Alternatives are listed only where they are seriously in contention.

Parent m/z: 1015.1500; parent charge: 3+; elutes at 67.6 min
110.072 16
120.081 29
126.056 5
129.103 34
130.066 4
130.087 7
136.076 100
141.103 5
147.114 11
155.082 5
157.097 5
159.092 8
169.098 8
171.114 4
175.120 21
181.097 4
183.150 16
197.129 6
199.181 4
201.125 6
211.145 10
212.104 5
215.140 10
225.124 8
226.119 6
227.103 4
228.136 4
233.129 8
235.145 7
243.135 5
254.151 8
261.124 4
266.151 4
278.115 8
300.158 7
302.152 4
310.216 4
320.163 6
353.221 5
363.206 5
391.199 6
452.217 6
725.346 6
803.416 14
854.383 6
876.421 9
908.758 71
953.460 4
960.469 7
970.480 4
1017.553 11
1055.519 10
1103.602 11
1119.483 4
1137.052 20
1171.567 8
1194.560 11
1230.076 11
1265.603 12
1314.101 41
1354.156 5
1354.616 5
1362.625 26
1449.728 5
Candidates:
1. GVYPPAADYGNFADRPATNLVEAFSNMR, probability 99%
PTMs: none | Molecular formula: C135H199N37O42S | Mass error: -0.4 ppm | Share of listed intensity explained: 57% | Bond coverage: 14 of 27 | Observed mass: 3042.428 Da | Stretches of unproven order: G1-V2, G10-D14, P16-L20, A23-M27
Fragment ions:
110.072 16 ?
120.081 29 imm F
126.056 5 ?
129.103 34 a2
130.066 4 ?
130.087 7 ?
136.076 100 imm Y
141.103 5 PA-CO internal
147.114 11 ?
155.082 5 ?
157.097 5 b2
159.092 8 ?
169.098 8 PA internal
171.114 4 ?
175.120 21 y1
181.097 4 ?
183.150 16 ?
197.129 6 ?
199.181 4 ?
201.125 6 ?
211.145 10 ?
212.104 5 ?
215.140 10 ?
225.124 8 ?
226.119 6 ?
227.103 4 ?
228.136 4 NL internal
233.129 8 YP-CO internal
235.145 7 ?
243.135 5 ?
254.151 8 ?
261.124 4 YP internal
266.151 4 PPA internal
278.115 8 ?
300.158 7 VEA internal
302.152 4 b3-H2O
310.216 4 ?
320.163 6 b3
353.221 5 ?
363.206 5 ?
391.199 6 ?
452.217 6 PPAAD internal
725.346 6 y6
803.416 14 y14 2+
854.383 6 y7
876.421 9 ?
908.758 71 ?
953.460 4 y8
960.469 7 ?
970.480 4 ?
1017.553 11 ?
1055.519 10 y19 2+
1103.602 11 ?
1119.483 4 ?
1137.052 20 y20 2+
1171.567 8 ?
1194.560 11 y21 2+
1230.076 11 y22 2+
1265.603 12 y23 2+
1314.101 41 y24 2+
1354.156 5 y25-NH3 2+
1354.616 5 ?
1362.625 26 y25 2+
1449.728 5 y13

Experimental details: enzyme=trypsin. MS2 fragmentation method: HCD.